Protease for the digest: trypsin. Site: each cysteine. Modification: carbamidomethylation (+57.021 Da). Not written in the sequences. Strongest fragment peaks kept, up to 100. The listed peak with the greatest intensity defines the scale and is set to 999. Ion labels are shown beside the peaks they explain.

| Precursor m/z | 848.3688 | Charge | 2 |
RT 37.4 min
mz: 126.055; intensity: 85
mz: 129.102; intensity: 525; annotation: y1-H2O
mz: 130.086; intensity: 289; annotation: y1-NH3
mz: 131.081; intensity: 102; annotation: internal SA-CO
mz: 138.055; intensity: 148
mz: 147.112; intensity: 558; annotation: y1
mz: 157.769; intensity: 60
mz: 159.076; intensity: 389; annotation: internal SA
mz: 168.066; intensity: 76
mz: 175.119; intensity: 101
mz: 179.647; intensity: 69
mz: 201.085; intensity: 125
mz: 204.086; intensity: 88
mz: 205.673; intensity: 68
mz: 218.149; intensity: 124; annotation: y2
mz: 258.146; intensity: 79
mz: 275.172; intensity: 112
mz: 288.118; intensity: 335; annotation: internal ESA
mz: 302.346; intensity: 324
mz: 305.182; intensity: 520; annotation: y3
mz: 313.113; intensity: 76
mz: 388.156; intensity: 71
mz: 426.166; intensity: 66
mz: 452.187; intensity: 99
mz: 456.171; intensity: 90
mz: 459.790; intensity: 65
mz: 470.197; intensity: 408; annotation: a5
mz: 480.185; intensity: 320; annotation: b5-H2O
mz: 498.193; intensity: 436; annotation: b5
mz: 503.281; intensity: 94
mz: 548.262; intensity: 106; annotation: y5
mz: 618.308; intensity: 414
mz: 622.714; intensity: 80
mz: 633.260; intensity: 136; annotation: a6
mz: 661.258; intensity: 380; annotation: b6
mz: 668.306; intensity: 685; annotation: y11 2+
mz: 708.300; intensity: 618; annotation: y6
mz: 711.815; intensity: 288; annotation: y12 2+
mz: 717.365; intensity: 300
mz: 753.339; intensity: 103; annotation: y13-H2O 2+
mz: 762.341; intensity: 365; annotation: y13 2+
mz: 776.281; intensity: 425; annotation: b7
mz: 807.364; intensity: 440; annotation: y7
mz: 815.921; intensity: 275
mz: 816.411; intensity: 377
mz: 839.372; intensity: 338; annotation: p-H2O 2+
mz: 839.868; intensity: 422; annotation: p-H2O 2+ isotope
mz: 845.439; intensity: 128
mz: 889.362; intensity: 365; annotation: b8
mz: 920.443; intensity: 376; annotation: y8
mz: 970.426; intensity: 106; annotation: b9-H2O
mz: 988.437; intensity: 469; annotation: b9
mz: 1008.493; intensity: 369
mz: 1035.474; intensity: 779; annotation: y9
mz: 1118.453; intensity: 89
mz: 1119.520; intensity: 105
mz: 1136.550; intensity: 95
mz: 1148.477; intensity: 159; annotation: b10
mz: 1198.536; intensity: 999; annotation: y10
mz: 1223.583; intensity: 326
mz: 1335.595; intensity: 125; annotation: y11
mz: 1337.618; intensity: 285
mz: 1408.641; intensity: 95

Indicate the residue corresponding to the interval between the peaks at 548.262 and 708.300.
The residue matching the gap of 160.038 is cysteine (C) with carbamidomethylation, residue mass 160.031.

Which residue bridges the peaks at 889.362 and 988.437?
Gap of 99.075 observed, consistent with residue mass 99.068 for valine (V).

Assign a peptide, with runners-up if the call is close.
  GDTSHYDLVCNESAK [almost certain, 99%]

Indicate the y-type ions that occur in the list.
y1, y2, y3, y5, y6, y7, y8, y9, y10, y11, y12 and y13.

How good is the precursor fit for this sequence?
We calculate m/z 848.3676, so the error is +1.4 ppm.